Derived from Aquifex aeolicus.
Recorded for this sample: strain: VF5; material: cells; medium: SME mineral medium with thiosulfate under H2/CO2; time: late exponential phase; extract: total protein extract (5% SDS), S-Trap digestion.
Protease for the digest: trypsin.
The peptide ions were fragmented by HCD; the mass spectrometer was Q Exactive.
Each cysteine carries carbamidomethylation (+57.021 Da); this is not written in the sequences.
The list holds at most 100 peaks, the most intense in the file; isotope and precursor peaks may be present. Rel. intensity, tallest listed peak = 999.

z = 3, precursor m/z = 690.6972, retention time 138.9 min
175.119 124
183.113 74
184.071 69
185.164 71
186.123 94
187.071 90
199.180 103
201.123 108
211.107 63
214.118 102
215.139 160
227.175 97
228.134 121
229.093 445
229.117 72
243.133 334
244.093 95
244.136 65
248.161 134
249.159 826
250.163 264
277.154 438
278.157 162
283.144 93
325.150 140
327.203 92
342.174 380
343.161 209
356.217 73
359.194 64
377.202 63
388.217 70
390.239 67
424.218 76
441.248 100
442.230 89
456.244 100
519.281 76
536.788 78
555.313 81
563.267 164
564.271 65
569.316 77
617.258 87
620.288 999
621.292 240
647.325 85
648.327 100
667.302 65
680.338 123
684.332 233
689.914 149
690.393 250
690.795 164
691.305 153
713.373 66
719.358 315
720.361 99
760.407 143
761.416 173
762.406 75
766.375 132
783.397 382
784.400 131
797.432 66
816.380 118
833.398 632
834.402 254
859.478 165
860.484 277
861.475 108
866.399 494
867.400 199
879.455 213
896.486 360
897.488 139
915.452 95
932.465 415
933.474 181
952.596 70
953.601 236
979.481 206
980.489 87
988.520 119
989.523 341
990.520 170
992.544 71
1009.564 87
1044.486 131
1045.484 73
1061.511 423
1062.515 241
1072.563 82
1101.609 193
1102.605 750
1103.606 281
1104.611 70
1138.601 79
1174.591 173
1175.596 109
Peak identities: [(248.161, "y2 +TK"), (377.202, "y3 +E"), (563.267, "y5 +GE"), (620.288, "y6 +G"), (719.358, "y7 +V"), (833.398, "y8 +N"), (932.465, "y9 +V"), (1061.511, "y10 +E"), (1174.591, "y11 +I"), (229.093, "b2 +NN"), (342.174, "b3 +I"), (441.248, "b4 +V"), (684.332, "b6 +QD"), (783.397, "b7 +V"), (896.486, "b8 +L"), (1009.564, "b9 +I"), (1138.601, "b10 +E"), (359.194, "y3-H2O"), (816.380, "y8-NH3"), (915.452, "y9-NH3"), (1044.486, "y10-NH3"), (325.150, "b3-NH3"), (424.218, "b4-NH3"), (667.302, "b6-NH3"), (766.375, "b7-NH3"), (879.455, "b8-NH3"), (992.544, "b9-NH3"), (186.123, "int(VN-CO)"), (187.071, "int(GE)"), (199.180, "int(LI-CO)"), (201.123, "int(EV-CO)"), (211.107, "int(EV-H2O)"), (214.118, "int(VN)"), (215.139, "int(IE-CO)"), (227.175, "int(LI)"), (228.134, "int(NI)"), (229.117, "int(EV)"), (243.133, "int(IE)"), (244.093, "int(QD)"), (327.203, "int(NIV)"), (343.161, "int(VQD)"), (356.217, "int(LIE)"), (442.230, "int(VQDV)"), (456.244, "int(IVQD)"), (244.136, "int(IE) M+1"), (564.271, "y5 M+1"), (621.292, "y6 M+1"), (720.361, "y7 M+1"), (784.400, "b7 M+1"), (834.402, "y8 M+1"), (897.488, "b8 M+1"), (933.474, "y9 M+1"), (1045.484, "y10-NH3 M+1"), (1062.515, "y10 M+1"), (1175.596, "y11 M+1")]
Call: NNIVQDVLIEVNVGGEETK, confident, 99%
Mods: none; Formula: C88H148N24O33; Precursor mass error: +2.8 ppm; Bonds covered: 14 of 18; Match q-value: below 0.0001; Order not shown by the fragments: Q5-D6, G15-E16, T18-K19